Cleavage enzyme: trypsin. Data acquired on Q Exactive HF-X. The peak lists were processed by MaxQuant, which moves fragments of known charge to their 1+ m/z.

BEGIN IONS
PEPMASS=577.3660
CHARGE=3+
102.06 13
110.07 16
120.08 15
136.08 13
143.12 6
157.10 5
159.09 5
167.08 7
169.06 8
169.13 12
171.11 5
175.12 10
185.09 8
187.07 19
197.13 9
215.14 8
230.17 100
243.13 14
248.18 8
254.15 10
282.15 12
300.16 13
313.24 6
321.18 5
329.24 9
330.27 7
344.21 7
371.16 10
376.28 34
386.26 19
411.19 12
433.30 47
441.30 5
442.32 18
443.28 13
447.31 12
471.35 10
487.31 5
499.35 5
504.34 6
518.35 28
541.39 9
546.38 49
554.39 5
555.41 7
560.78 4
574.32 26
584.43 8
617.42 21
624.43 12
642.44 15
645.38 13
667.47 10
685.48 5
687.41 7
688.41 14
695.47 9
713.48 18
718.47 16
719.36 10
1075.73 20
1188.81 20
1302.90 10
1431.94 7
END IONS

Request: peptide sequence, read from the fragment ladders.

Neutral precursor mass: 1729.076 Da, from m/z 577.3660 at charge 3+.

y ladder, read from the C-terminal end, beginning with water plus a proton (19.018):
y1 376.28: +357.26 = K(+229.16)
y2 433.30: +57.02 = G
y3 546.38: +113.08 = L/I
y4 617.42: +71.04 = A
y5 718.47: +101.05 = T
y6 1075.73: +357.26 = K(+229.16)
y7 1188.81: +113.08 = L/I
Last y ion to MH+: 541.27 = a gap, not read here

We read the b series from the N-terminus, starting from a proton (1.007):
b? 187.07: +186.06 = maybe W, or A + D, or E + G; order not shown
b? 300.16: +113.09 = L/I

Across the two ladders, b 300.16 to the complement of y 1188.81: 242.12 = maybe E + L/I, or N + Q; order not shown

These singly charged ions give only part of the sequence: (186.06 Da)L(242.12 Da)LK[TMT6plex]TALGK[TMT6plex]. L is written for L/I.

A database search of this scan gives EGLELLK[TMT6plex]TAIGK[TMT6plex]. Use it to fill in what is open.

- EG: calculated 186.064, observed 186.06
- EL: calculated 242.127, observed 242.12
Calculated mass 1729.076 Da; observed 1729.076 Da.

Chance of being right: 99%
Peak assignments: 376.28 [y1], 433.30 [y2], 546.38 [y3], 617.42 [y4], 718.47 [y5], 1075.73 [y6], 1188.81 [y7], 187.07 [b2], 300.16 [b3], 169.06 [b2-H2O], 282.15 [b3-H2O], 411.19 [b4-H2O], 102.06 [a1], 584.43 [LLK[TMT6plex] internal], 685.48 [LLK[TMT6plex]T internal], 713.48 [ELLK[TMT6plex] internal], 230.17 [whole tag]